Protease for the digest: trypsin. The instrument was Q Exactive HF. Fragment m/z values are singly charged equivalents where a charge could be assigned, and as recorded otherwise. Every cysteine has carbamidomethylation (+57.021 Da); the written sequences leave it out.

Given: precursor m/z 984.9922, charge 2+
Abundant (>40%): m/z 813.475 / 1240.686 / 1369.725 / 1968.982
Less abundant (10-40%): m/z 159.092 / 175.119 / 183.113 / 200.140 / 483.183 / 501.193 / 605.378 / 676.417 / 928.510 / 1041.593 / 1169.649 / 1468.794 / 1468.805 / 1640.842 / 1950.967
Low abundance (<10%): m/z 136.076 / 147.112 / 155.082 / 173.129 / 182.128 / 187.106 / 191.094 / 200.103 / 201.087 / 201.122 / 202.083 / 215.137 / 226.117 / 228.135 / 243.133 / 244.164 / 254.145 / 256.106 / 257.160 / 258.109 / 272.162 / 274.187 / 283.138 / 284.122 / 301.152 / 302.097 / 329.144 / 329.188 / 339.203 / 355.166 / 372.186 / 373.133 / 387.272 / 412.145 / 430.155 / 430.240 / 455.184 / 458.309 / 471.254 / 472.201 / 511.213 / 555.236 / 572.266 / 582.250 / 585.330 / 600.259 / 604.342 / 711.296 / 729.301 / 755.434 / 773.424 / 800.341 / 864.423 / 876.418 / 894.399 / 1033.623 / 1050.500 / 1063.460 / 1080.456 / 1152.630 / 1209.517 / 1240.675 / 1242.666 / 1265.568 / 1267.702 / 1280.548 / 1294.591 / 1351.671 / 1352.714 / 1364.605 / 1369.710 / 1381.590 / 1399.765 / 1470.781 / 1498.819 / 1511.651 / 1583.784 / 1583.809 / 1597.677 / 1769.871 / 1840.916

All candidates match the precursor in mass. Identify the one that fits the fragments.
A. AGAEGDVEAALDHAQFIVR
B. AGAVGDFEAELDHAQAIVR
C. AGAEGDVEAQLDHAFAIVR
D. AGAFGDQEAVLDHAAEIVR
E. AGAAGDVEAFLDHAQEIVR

The answer is AGAEGDVEAQLDHAFAIVR, option C. b and y ions with a match: 18 for A, 9 for B, 26 for C, 6 for D and 6 for E.

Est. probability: 0.99
Interpreted peaks:
precursor	1968.982
y12	1369.725
y7	813.475
y15	1640.842
y9	1041.593
y8	928.510
y10	1169.649
y1	175.119
y13	1468.794
b6	501.193
y6	676.417
y5	605.378
b6-H2O	483.183
b4	329.144
b7	600.259
a4	301.152
y4	458.309
y2	274.187
b3	200.103
b8	729.301
y16	1769.871
y11	1240.675
b14	1364.605
int. GAE	258.109
int. AE	201.087
y10++	585.330
y12-NH3	1352.714
y14	1583.809
y3	387.272
a7	572.266
b9	800.341
y10-NH3	1152.630
int. EGD	302.097
y17	1840.916
int. AEGD	373.133
y2-NH3	257.160
b8-H2O	711.296
b15	1511.651
b7-H2O	582.250